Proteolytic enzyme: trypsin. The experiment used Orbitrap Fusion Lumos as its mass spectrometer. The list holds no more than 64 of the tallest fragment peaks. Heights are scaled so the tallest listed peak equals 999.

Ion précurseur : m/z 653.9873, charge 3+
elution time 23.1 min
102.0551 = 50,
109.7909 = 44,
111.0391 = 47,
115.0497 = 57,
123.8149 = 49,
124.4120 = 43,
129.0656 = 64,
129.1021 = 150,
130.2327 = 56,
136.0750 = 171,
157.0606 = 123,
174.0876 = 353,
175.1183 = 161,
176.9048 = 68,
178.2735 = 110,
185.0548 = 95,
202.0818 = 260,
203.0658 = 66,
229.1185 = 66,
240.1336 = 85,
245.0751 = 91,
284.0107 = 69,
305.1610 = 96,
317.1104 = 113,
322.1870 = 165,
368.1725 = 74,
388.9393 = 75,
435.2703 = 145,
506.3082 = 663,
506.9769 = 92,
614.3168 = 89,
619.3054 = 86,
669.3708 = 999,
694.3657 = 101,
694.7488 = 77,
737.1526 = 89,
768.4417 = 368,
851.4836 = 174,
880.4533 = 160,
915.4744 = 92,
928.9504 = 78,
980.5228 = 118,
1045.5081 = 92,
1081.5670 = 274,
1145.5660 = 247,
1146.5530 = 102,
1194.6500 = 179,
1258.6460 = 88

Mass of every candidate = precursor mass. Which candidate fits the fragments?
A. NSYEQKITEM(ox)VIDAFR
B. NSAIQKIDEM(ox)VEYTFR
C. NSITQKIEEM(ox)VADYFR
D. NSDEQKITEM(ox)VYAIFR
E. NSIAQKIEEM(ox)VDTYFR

Answer: D
b and y ions matched in the spectrum: 3 for A, 4 for B, 3 for C, 11 for D and 3 for E.

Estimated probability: 0.99
Annotated peaks: 669.3708 y5 | 506.3082 y4 | 768.4417 y6 | 174.0876 a2 | 1081.5670 y9-CH4SO | 202.0818 b2 | 1145.5660 y9 | 1194.6500 y10-CH4SO | 136.0750 immonium Y | 322.1870 y2 | 175.1183 y1 | 435.2703 y3 | 980.5228 y8-CH4SO | 317.1104 b3 | 305.1610 y2-NH3 | 185.0548 b2-NH3 | 915.4744 y7 | 245.0751 int DE | 1258.6460 y10 | 203.0658 int SD | 102.0551 immonium E